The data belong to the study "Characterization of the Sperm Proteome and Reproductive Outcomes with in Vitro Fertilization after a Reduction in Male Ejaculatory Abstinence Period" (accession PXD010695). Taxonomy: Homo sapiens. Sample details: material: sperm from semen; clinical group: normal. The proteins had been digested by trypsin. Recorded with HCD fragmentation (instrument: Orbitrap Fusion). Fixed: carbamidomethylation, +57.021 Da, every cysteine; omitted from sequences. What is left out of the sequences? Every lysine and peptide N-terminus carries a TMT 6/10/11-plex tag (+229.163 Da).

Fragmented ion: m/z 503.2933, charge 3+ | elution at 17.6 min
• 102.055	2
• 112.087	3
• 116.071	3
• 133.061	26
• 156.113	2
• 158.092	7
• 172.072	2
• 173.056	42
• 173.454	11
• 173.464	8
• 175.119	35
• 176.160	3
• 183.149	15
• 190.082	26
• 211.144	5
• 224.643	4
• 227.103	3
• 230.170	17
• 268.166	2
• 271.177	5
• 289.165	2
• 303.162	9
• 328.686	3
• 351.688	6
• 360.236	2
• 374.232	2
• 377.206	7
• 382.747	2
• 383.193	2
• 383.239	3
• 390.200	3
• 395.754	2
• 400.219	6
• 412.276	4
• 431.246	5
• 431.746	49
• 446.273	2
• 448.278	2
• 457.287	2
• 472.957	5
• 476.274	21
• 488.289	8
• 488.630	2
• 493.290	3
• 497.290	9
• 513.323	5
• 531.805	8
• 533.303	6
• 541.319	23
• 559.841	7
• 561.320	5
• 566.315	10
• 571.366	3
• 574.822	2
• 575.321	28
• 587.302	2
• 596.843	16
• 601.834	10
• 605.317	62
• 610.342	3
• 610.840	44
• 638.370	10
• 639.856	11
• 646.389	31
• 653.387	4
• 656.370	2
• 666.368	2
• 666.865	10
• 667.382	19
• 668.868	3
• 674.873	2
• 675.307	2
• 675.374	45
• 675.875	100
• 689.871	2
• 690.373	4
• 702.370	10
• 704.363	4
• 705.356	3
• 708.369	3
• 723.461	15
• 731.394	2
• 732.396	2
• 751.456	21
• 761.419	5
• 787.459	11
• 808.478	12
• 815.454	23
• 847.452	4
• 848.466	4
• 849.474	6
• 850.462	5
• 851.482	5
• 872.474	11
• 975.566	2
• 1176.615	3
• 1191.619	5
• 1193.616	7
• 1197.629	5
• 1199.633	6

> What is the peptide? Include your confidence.
CKDISSALR [99%]

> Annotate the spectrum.
175.12 (y1), 446.27 (y4), 533.30 (y5), 646.39 (y6), 761.42 (y7), 559.84 (y8++), 390.20 (b1), 374.23 (b2++), 431.75 (b3++), 975.57 (b4), 488.29 (b4++), 531.81 (b5++), 575.32 (b6++), 610.84 (b7++), 667.38 (b8++), 158.09 (y1-NH3), 271.18 (y2-NH3), 566.32 (b6-H2O++), 601.83 (b7-H2O++), 497.29 (p-H2O+++), 112.09 (immonium R-NH3), 230.17 (whole tag)

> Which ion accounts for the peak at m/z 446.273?
The peak at m/z 446.273 comes from y4, that is, the last 4 residues (SALR), charge 1+.

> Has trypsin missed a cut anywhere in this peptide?
Yes; the enzyme missed 1, after K2.

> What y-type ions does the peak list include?
y1, y4, y5, y6, y7 and y8.